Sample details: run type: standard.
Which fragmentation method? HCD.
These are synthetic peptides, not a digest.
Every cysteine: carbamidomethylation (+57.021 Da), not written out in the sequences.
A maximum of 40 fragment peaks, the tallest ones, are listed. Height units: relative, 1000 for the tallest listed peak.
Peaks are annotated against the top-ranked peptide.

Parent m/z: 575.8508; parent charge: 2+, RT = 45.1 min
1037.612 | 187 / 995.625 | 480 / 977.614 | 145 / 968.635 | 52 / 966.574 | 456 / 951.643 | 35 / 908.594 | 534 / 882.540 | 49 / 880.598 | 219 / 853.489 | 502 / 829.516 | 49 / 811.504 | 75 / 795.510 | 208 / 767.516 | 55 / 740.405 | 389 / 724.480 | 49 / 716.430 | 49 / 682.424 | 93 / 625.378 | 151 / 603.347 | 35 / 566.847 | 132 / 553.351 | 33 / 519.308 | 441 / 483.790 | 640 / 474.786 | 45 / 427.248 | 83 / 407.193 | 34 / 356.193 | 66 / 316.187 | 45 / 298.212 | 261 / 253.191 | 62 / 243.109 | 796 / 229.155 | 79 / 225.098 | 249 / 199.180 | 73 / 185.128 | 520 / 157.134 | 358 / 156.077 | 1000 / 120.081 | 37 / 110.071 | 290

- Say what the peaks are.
  156.077 [y1]; 243.109 [y2]; 356.193 [y3]; 625.378 [y5]; 740.405 [y6]; 853.489 [y7]; 427.248 [y7²⁺]; 966.574 [y8]; 483.790 [y8²⁺]; 1037.612 [y9]; 519.308 [y9²⁺]; 185.128 [b2]; 298.212 [b3]; 682.424 [b6]; 795.510 [b7]; 908.594 [b8]; 995.625 [b9]; 225.098 [y2-H2O]; 474.786 [y8-H2O²⁺]; 977.614 [b9-H2O]; 157.134 [a2]; 767.516 [a7]; 880.598 [a8]; 566.847 [parent-H2O²⁺]; 110.071 [imm. H]

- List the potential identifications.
  LALIDRLISH (99%)